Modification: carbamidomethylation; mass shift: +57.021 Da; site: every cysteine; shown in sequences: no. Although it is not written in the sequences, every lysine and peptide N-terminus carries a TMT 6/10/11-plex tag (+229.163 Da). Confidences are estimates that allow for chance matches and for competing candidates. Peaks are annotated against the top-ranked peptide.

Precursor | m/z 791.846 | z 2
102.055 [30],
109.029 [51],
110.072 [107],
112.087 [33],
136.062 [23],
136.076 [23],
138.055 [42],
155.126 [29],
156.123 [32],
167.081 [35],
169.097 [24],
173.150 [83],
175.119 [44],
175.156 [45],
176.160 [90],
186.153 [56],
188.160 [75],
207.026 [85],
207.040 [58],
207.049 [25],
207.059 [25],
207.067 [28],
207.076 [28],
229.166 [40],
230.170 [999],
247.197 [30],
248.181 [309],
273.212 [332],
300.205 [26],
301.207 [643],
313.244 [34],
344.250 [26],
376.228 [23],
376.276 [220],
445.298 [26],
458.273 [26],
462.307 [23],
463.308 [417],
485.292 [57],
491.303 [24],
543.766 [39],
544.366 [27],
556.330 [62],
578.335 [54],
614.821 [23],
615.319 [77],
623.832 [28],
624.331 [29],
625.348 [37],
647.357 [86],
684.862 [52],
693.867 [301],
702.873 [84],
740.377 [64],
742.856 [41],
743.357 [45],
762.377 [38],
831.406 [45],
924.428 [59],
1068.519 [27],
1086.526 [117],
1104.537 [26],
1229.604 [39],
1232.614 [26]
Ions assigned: 376.28 = y1, 463.31 = y2, 578.34 = y3, 301.21 = b1, 485.29 = b3, 556.33 = b4, 445.30 = y2-H2O, 647.36 = y4-H3PO4, 762.38 = y5-H3PO4, 625.35 = b5-H3PO4, 740.38 = b6-H3PO4, 273.21 = a1, 742.86 = precursor-H3PO4++, 230.17 = whole tag, 743.36 = precursor-H3PO4++ isotope
Top candidate: APSAS[+79.9663]DS[+79.9663]DSK
ID confidence: secure, 99%
Modified residues: phosphorylation on S5 and phosphorylation on S7
Elemental formula: C53[13C]8H103N13[15N]2O29P2
Calculated mass: 1581.6730 Da
Matched intensity: 54%
Backbone bonds with an ion: 6 of 9
Source protein: Hepatoma-derived growth factor-related protein 2 (HDGFL2, Q7Z4V5)
Protein positions: 228-237

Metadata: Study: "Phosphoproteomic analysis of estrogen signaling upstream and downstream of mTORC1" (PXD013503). Sample from Homo sapiens. Instrument: Q Exactive.